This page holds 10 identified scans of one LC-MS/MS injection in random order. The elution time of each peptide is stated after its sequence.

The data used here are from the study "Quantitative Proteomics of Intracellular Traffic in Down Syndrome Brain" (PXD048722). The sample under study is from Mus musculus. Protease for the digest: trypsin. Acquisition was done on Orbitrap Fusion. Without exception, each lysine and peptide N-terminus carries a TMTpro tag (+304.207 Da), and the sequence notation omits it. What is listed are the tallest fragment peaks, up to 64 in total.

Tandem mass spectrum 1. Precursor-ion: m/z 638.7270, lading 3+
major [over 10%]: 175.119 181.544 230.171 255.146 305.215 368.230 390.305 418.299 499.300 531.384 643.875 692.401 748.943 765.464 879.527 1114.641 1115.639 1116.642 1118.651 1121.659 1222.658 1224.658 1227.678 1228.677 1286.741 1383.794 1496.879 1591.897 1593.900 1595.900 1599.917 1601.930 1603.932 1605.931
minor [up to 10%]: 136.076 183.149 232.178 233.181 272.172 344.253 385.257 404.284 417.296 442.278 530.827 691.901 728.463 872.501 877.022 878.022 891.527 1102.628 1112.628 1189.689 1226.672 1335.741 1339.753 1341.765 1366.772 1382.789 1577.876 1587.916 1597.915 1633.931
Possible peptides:
- ILPPEKEGGLPR [very high, 99%]
What each peak is:
y1: 175.119
y2-NH3: 255.146
y2: 272.172
tag ion: 305.215
y3-NH3: 368.230
y3: 385.257
a1: 390.305
b1: 418.299
y4: 442.278
y5: 499.300
y7++: 530.827
b2: 531.384
y9++: 643.875
y10++: 692.401
y11++: 748.943
b9++: 765.464
y8: 1189.689
y9: 1286.741
y10-NH3: 1366.772
y10: 1383.794
y11: 1496.879
Recorded at 117.3 min

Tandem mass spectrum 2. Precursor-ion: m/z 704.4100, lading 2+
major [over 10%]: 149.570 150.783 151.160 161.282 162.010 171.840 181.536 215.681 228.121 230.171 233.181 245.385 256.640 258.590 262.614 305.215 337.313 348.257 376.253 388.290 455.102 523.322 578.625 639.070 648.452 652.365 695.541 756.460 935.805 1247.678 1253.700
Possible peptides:
- AFEGKTF [high, 90%]
What each peak is:
tag ion: 305.215
a1: 348.257
b1: 376.253
b2: 523.322
b3: 652.365
y4: 756.460
Recorded at 123.5 min

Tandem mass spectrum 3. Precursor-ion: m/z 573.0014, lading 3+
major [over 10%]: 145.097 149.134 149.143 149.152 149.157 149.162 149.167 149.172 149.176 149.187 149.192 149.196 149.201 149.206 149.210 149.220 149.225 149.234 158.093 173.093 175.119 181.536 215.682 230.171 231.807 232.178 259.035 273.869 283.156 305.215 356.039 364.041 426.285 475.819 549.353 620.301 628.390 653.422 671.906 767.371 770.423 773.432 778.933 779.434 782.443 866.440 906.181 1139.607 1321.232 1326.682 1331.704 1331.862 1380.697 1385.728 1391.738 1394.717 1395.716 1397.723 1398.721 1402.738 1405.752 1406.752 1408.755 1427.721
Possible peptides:
- NKVFASSAER [very high, 99%]
What each peak is:
y1-NH3: 158.093
y1: 175.119
tag ion: 305.215
b2++: 426.285
b3++: 475.819
b4++: 549.353
y6: 620.301
b6++: 628.390
b7++: 671.906
y7: 767.371
y8: 866.440
Recorded at 65.3 min

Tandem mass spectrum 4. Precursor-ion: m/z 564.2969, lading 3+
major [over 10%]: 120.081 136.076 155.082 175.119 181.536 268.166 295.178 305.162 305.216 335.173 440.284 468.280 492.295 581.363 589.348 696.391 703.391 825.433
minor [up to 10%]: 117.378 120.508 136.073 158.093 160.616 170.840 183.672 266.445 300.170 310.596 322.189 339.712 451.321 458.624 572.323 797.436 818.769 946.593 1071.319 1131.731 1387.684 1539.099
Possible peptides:
- YLDEYNPGIFR [very high, 99%]
What each peak is:
immonium F: 120.081
immonium Y: 136.076
int PG: 155.082
y1-NH3: 158.093
y1: 175.119
int PGI: 268.166
y5++: 295.178
y2-NH3: 305.162
tag ion: 305.216
y2: 322.189
a1: 440.284
b1: 468.280
y4: 492.295
y5-NH3: 572.323
b2: 581.363
y5: 589.348
b3: 696.391
y6: 703.391
a4: 797.436
b4: 825.433
Recorded at 153.1 min

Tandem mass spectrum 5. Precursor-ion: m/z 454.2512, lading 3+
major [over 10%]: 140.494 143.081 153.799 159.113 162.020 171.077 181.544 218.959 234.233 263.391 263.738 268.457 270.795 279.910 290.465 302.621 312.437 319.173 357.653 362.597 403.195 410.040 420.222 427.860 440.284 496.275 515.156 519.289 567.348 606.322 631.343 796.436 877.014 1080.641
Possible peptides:
- VYSTSVTGSR [very high, 99%]
What each peak is:
y3: 319.173
y4-NH3: 403.195
y4: 420.222
y5: 519.289
b2: 567.348
y6: 606.322
Recorded at 35.1 min

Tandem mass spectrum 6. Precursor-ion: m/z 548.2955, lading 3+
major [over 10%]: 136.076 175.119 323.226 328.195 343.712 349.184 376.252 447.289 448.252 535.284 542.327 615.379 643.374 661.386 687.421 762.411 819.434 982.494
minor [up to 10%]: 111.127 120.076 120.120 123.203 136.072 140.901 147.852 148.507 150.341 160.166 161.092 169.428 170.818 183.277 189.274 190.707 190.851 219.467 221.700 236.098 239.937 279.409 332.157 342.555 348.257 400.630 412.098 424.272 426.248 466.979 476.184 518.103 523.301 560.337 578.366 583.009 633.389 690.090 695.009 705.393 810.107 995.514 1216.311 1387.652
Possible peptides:
- APSTYGGGLSVSSR [very high, 99%]
What each peak is:
immonium Y: 136.076
y1: 175.119
y3-NH3: 332.157
a1: 348.257
y3: 349.184
b1: 376.252
y4: 448.252
y5: 535.284
b3-H2O: 542.327
b3: 560.337
a4: 633.389
b4-H2O: 643.374
b4: 661.386
y7: 705.393
y8: 762.411
y9: 819.434
y10: 982.494
b8: 995.514
Recorded at 81.4 min

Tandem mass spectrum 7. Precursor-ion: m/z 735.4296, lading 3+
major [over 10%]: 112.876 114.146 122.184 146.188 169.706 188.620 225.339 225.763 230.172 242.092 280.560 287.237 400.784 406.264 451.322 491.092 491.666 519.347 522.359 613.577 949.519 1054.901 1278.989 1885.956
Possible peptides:
- TILSDDWKDAK [very high, 99%]
What each peak is:
b1: 406.264
y1: 451.322
b2: 519.347
y2: 522.359
b6: 949.519
Recorded at 137.0 min

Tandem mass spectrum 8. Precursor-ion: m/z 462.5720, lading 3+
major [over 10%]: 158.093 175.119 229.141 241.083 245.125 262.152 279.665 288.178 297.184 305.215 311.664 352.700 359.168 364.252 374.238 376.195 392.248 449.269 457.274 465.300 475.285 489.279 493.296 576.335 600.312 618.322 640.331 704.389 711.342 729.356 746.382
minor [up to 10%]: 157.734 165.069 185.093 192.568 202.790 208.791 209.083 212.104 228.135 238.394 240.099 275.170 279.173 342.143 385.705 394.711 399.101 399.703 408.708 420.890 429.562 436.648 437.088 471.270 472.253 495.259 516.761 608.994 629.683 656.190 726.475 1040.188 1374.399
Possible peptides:
- STM(ox)QELNSR [very high, 99%]
What each peak is:
y1-NH3: 158.093
y1: 175.119
int LN: 228.135
y2-NH3: 245.125
y2: 262.152
tag ion: 305.215
y3-NH3: 359.168
a1: 364.252
y3: 376.195
b1: 392.248
a2: 465.300
y4-H2O: 471.270
y4-NH3: 472.253
b2-H2O: 475.285
y4: 489.279
b2: 493.296
b3-CH4SO: 576.335
y5-H2O: 600.312
y5: 618.322
b3: 640.331
b4-CH4SO: 704.389
y6-NH3: 729.356
y6: 746.382
Recorded at 28.9 min

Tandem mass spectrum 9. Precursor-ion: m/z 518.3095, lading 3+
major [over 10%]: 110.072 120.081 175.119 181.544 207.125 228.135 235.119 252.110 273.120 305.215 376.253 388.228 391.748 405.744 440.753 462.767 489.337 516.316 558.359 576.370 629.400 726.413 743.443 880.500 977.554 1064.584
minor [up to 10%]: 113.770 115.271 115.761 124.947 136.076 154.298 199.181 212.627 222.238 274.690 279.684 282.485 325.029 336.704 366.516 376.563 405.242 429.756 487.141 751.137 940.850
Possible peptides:
- ALSPHNILLDR [very high, 99%]
What each peak is:
immonium H: 110.072
y1: 175.119
int PH-CO: 207.125
int NI: 228.135
int PH: 235.119
int HN: 252.110
y2-NH3: 273.120
tag ion: 305.215
b1: 376.253
b5++: 405.744
y7++: 440.753
b6++: 462.767
b2: 489.337
y4: 516.316
b3-H2O: 558.359
b3: 576.370
y5: 629.400
y6-NH3: 726.413
y6: 743.443
y7: 880.500
y8: 977.554
y9: 1064.584
Recorded at 116.1 min

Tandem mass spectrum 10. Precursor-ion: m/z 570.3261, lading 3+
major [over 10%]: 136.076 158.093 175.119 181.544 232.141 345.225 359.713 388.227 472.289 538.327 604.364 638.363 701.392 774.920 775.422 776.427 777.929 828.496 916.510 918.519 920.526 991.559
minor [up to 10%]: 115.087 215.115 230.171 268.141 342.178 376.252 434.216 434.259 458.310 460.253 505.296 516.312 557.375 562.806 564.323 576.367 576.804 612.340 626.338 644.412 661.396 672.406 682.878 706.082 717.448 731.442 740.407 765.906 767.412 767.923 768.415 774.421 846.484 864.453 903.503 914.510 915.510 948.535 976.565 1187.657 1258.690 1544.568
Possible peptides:
- EAGRYPSSVLLGR [very high, 99%]
What each peak is:
immonium Y: 136.076
y1-NH3: 158.093
y1: 175.119
y2-NH3: 215.115
y2: 232.141
y3: 345.225
b4++: 359.713
b1: 434.259
y4: 458.310
b2: 505.296
y5: 557.375
p-H2O+++: 564.323
b8++: 576.804
b9++: 626.338
y12++: 638.363
y6: 644.412
b10++: 682.878
b4-NH3: 701.392
y7: 731.442
y8: 828.496
b5-NH3: 864.453
y9: 991.559
y11-NH3: 1187.657
y12-NH3: 1258.690
Recorded at 95.5 min